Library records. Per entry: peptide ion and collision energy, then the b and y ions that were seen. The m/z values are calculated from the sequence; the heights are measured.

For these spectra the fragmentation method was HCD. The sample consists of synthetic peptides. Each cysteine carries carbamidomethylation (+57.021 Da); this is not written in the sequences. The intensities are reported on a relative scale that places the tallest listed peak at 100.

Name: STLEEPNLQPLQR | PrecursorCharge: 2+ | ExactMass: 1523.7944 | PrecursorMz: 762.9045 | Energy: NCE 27
175.119  4% y1
189.087  5% b2
302.171  6% b3
303.178  4% y2
416.262  1% y3
431.214  14% b4
483.280  19% y8 2+
513.314  53% y4
547.801  3% y9 2+
560.256  10% b5
612.323  1% y10 2+
641.373  14% y5
657.309  1% b6
668.865  2% y11 2+
719.388  1% y12 2+
754.457  4% y6
771.352  1% b7
868.500  4% y7
884.436  3% b8
965.553  100% y8
1012.495  4% b9
1094.595  19% y9
1109.547  1% b10
1222.631  1% b11
1223.638  11% y10
1336.722  2% y11
1350.690  1% b12

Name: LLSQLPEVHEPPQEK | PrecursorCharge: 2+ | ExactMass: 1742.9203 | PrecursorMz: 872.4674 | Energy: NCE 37
147.113  5% y1
227.175  27% b2
314.207  2% b3
442.266  9% b4
501.267  12% y4
555.350  2% b5
595.296  8% y10 2+
598.320  100% y5
727.362  6% y6
864.421  7% y7
963.489  5% y8
1189.585  23% y10

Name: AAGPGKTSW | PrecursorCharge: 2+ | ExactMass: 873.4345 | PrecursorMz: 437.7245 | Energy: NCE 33
143.081  42% b2
200.103  11% b3
205.097  22% y1
292.129  7% y2
292.164  1% b7 2+
297.156  1% b4
338.177  100% y6 2+
354.177  1% b5
366.687  23% y7 2+
393.177  3% y3
402.206  1% y8 2+
482.272  2% b6
521.272  8% y4
578.293  54% y5
583.320  2% b7
670.352  4% b8
675.346  26% y6
732.367  37% y7
803.405  6% y8